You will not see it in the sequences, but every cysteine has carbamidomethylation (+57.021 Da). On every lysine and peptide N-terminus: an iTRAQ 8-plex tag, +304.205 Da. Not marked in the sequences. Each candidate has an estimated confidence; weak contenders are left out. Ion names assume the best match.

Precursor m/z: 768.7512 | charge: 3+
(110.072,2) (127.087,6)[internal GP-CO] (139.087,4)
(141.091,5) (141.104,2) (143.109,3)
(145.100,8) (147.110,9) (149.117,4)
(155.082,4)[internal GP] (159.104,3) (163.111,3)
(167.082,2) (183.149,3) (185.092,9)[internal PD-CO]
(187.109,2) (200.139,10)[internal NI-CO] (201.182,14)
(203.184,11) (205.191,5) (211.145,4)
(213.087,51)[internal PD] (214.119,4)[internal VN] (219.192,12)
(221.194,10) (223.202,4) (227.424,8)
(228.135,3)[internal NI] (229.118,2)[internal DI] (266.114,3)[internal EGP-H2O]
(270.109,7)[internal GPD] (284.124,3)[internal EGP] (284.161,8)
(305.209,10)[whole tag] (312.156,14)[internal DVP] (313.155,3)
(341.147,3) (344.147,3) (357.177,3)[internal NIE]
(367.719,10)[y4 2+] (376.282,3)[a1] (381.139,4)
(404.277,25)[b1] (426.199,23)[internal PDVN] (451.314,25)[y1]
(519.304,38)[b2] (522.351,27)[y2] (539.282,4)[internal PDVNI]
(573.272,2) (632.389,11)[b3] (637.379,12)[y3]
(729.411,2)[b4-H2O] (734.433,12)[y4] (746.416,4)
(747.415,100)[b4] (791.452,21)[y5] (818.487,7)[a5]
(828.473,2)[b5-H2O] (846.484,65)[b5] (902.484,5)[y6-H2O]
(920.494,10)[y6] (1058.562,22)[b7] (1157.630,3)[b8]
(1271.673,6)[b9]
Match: VDIDVPDVNIEGPDAK, 85%
Modified residues: only the fixed ones | Formula: C87[13C]14H166N24[15N]2O34 | Error: -6.6 ppm | Neutral mass: 2303.232 Da

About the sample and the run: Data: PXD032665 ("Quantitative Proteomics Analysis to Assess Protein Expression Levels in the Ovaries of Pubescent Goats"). Sample from Capra hircus. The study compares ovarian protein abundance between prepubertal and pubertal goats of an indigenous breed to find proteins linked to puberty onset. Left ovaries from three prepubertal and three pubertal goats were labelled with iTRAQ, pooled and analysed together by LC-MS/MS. The sample: strain: Anhui white goat; material: ovary; itraq mix: prepubertal and pubertal ovaries. Protease used: trypsin. Measured on Q Exactive HF.